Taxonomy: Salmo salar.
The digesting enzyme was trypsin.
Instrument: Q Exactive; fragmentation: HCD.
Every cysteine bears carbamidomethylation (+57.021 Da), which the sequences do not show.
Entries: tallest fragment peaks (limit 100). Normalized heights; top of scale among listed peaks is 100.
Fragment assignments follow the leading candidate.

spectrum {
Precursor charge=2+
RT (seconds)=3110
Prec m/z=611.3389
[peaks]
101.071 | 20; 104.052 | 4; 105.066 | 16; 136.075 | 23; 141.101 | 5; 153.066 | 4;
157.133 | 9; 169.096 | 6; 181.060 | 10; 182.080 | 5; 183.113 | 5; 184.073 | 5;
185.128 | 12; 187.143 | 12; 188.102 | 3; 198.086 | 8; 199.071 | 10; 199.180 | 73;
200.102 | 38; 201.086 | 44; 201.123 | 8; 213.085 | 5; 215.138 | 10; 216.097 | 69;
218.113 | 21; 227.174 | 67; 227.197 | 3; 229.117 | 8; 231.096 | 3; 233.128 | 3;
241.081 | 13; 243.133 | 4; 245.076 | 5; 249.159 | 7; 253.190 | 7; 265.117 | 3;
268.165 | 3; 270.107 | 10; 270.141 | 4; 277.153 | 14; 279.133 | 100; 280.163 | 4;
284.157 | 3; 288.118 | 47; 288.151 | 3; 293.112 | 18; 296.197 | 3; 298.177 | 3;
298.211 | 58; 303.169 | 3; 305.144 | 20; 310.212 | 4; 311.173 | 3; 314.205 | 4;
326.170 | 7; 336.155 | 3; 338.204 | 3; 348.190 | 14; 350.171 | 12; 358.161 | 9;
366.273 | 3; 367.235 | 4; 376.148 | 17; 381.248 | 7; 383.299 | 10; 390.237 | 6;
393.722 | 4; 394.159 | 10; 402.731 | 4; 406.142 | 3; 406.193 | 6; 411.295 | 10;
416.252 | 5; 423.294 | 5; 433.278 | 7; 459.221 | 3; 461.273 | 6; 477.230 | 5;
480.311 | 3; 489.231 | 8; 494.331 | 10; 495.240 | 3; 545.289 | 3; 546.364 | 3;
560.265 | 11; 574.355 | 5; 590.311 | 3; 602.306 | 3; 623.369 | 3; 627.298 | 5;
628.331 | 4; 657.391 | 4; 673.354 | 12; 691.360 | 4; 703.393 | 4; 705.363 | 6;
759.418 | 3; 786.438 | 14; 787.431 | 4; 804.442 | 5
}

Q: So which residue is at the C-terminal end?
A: Alanine, symbol A.

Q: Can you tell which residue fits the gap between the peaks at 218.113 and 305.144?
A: Between the peaks lies a gap of 87.031, matching serine (S), for which the residue mass is 87.032.

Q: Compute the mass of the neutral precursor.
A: 1220.663 Da; that is (m/z − 1.00728) times 2.

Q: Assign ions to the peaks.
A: 101.07 Imm-Q; 136.08 Imm-Y; 199.18 a2; 200.10 y2-H2O; 201.09 y2-NH3; 218.11 y2; 227.17 b2; 288.12 y3-NH3; 298.21 b3; 305.14 y3; 348.19 ALY internal; 376.15 YET-H2O internal; 383.30 a4; 394.16 YET internal; 406.19 LYE internal; 411.30 b4; 461.27 LALY internal; 477.23 ALYE internal; 546.36 a5; 574.36 b5; 703.39 b6; 786.44 b7-H2O; 804.44 b7

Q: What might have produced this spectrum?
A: LLALYETISQA (confidence 99%)

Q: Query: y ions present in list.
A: y2 and y3.